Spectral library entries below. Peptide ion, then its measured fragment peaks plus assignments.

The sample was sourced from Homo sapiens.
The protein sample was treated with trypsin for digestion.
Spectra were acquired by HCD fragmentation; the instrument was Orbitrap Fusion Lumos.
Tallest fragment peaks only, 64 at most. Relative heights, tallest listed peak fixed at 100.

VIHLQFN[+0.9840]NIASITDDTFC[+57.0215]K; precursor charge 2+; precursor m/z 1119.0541
#1 169.134[8%]
#2 171.077[13%]
#3 175.119[17%]
#4 223.156[17%] int IH-CO
#5 226.119[10%]
#6 228.135[7%] int NI
#7 232.141[9%]
#8 242.151[8%] int LQ
#9 251.151[31%] int IH
#10 268.130[10%]
#11 279.146[11%]
#12 289.133[6%] y2-H2O+
#13 289.163[14%]
#14 307.145[44%] y2+
#15 332.112[7%] int TDD
#16 332.209[10%] b3-H2O+
#17 350.220[100%] b3+
#18 361.199[11%]
#19 379.210[12%] int HLQ
#20 404.191[12%]
#21 430.242[8%]
#22 435.309[8%] a4+
#23 454.213[17%] y3+
#24 463.305[20%] b4+
#25 535.254[12%]
#26 555.263[20%] y4+
#27 591.365[17%] b5+
#28 592.274[7%]
#29 601.265[9%]
#30 641.306[8%]
#31 670.293[15%] y5+
#32 675.424[7%]
#33 680.308[7%]
#34 738.426[8%] b6+
#35 755.353[7%]
#36 785.322[9%] y6+
#37 853.454[9%] b7+
#38 886.368[24%] y7+
#39 904.462[7%]
#40 952.470[11%]
#41 967.502[13%] b8+
#42 968.490[8%]
#43 999.457[11%] y8+
#44 1013.476[6%]
#45 1021.528[7%]
#46 1080.583[7%] b9+
#47 1086.485[20%] y9+
#48 1135.567[10%]
#49 1151.613[7%] b10+
#50 1157.522[15%] y10+
#51 1234.638[7%]
#52 1235.644[10%]
#53 1270.603[7%] y11+
#54 1359.605[9%]
#55 1381.698[11%]
#56 1383.708[10%]
#57 1384.658[16%] y12+
#58 1493.737[7%]
#59 1499.679[16%] y13+
#60 1510.762[10%]
#61 1511.744[8%]
#62 1584.719[6%]
#63 1646.737[13%] y14+
#64 1757.770[10%] y15-NH3+
Reliability: fairly confident, 95%